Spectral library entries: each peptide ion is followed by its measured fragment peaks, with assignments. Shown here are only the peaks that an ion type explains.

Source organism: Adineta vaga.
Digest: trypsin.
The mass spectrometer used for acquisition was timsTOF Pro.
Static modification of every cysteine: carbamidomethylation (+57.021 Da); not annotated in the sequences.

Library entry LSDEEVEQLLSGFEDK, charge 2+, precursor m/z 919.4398
259.092 3 int EE
316.151 8 b3+
332.110 3 int SDE
373.171 4 y3-H2O+
374.122 9 int DEE
391.183 12 y3+
417.202 7 a4+
427.180 7 b4-H2O+
445.194 18 b4+
461.153 19 int SDEE
473.189 4 int DEEV
538.254 13 y4+
546.245 8 a5+
556.227 12 b5-H2O+
574.237 44 b5+
595.273 50 y5+
645.310 6 a6+
655.298 7 b6-H2O+
673.306 43 b6+
682.305 100 y6+
774.351 4 a7+
795.390 60 y7+
802.349 29 b7+
819.384 6 y14++
908.475 35 y8+
910.434 10 precursor-H2O++
910.932 22 precursor-NH3++
912.403 3 b8-H2O+
930.407 33 b8+
1015.498 4 a9+
1025.479 4 b9-H2O+
1043.485 23 b9+
1139.544 5 b10-NH3+
1156.573 19 b10+
1165.571 53 y10+
1264.648 15 y11+
1393.688 11 y12+
1522.728 4 y13+
Match probability: 99%

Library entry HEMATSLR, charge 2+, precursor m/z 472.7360
239.115 10 a2+
249.098 5 b2-H2O+
267.109 17 b2+
271.176 5 y2-NH3+
288.203 2 y2+
314.118 1 int EMA-H2O
332.131 2 int EMA
358.208 4 y3-NH3+
375.236 5 y3+
380.139 10 b3-H2O+
398.150 5 b3+
433.173 1 int EMAT
459.256 4 y4-NH3+
463.729 2 precursor-H2O++
469.189 4 b4+
476.284 9 y4+
529.313 2 y5-H2O+
530.296 2 y5-NH3+
547.320 28 y5+
552.227 3 b5-H2O+
570.238 2 b5+
639.258 5 b6-H2O+
657.266 5 b6+
660.353 4 y6-H2O+
661.340 5 y6-NH3+
678.362 91 y6+
752.345 1 b7-H2O+
789.392 11 y7-H2O+
807.403 100 y7+
Match probability: 99%